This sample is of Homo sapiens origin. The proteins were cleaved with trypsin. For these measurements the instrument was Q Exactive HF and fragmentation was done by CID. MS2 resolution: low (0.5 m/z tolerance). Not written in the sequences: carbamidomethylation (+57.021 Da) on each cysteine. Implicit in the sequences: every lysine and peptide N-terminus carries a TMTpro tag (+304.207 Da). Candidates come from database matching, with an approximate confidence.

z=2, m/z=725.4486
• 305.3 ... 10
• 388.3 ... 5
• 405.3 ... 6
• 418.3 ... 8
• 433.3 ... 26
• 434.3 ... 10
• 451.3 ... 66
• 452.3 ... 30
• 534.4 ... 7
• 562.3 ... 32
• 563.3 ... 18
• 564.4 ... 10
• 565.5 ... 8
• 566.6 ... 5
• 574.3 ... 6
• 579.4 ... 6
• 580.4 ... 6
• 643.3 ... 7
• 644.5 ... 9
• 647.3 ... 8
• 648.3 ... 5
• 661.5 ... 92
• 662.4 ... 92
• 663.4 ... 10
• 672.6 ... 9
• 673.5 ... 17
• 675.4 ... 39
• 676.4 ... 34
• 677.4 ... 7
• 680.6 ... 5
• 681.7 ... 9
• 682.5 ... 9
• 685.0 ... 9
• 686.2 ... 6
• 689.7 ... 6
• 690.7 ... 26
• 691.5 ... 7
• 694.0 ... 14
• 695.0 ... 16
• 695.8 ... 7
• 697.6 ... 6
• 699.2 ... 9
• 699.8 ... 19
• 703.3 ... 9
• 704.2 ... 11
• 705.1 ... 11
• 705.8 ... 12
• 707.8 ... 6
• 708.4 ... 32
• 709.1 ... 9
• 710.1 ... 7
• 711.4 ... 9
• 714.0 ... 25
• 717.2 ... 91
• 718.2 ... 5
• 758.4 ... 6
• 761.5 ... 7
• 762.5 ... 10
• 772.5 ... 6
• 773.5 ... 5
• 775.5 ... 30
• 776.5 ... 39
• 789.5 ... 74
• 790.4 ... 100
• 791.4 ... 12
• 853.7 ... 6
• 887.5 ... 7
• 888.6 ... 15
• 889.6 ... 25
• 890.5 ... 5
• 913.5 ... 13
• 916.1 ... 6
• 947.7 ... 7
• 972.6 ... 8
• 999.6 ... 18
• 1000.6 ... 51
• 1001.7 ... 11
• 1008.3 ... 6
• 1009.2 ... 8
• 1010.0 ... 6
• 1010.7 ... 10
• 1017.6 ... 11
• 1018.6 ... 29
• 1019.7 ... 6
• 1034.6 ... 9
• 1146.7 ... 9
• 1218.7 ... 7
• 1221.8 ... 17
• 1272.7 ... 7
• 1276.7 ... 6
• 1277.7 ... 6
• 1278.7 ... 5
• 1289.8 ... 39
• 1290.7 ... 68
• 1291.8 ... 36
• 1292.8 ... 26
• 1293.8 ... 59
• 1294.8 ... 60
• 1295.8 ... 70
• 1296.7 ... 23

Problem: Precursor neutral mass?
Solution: Taking the proton mass 1.00728 off the m/z and then multiplying by 2 gives 1448.883 Da.

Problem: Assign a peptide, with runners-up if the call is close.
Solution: QELNPLK
P(correct): 99%

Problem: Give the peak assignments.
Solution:
388.3: y_4++
405.3: a_1+
433.3: b_1+
451.3: y_1+
534.4: a_2+
562.3: b_2+
564.4: y_2+
644.5: y_3-NH3+
661.5: y_3+
675.4: b_3+
758.4: y_4-NH3+
761.5: a_4+
772.5: b_4-NH3+
775.5: y_4+
789.5: b_4+
888.6: y_5+
999.6: b_6+
1017.6: y_6+

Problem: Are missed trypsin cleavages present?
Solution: No.

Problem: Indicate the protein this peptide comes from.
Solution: Extracellular glycoprotein lacritin (LACRT, Q9GZZ8), residues 79 to 85.